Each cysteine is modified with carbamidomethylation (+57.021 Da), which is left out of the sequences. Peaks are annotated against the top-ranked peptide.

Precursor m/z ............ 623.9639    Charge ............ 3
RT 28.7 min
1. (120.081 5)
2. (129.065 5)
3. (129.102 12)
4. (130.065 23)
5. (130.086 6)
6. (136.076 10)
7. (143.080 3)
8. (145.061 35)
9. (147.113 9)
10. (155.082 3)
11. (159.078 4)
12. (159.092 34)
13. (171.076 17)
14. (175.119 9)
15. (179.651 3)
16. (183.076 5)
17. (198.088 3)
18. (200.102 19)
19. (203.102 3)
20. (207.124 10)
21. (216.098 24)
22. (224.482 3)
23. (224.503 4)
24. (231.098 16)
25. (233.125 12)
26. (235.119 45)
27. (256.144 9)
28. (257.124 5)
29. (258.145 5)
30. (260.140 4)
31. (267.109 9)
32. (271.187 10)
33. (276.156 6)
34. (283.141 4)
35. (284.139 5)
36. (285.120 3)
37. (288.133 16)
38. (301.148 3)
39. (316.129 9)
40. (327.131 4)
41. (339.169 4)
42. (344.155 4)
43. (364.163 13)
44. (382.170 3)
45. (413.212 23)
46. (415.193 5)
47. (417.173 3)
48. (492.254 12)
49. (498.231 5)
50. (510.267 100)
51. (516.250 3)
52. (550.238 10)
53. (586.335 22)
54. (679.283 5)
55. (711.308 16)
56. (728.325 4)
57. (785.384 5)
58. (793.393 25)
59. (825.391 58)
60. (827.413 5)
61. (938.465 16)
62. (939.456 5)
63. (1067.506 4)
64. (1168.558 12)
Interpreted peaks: y1 (147.113), y2 (276.156), y3 (413.212), y4 (510.267), y5 (728.325), y6 (825.391), y7 (938.465), y8 (1067.506), y9 (1168.558), b2 (145.061), b3 (216.098), b4 (344.155), b5 (415.193), b6 (516.250), y1-H2O (129.102), y1-NH3 (130.086), y2-H2O (258.145), y4-H2O (492.254), y5-NH3 (711.308), b3-H2O (198.088), b4-NH3 (327.131), b6-H2O (498.231), internal-GA (129.065), internal-AQ (200.102), internal-TE-CO (203.102), internal-PH-CO (207.124), internal-TE (231.098), internal-PH (235.119), internal-GAQ (257.124), internal-TW-CO (260.140), internal-HE (267.109), internal-QAT-H2O (283.141), internal-TW (288.133), internal-QAT (301.148), internal-PW(+31.99) (316.129), internal-PHE (364.163), internal-WTE (417.173), internal-PW(+31.99)PH (550.238), internal-PW(+31.99)PHE (679.283), immonium W (159.092)
First choice: SGAQATWTELPW(+31.99)PHEK, 0.90
PTMs: dioxidation on W12; Formula: C84H120N22O27; Precursor error: +0.3 ppm; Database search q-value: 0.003; From protein: Hemopexin (HPX, P02790); Residues: 387-402; Species: Homo sapiens; Residues whose order the peaks leave open: S1-G2

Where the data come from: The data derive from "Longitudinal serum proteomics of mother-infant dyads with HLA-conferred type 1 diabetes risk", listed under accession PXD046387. Source species: Homo sapiens. Sample conditions: material: serum; clinical group: HLA-conferred type 1 diabetes risk. Cleaved with trypsin. For these measurements the instrument was Q Exactive HF and fragmentation was done by HCD.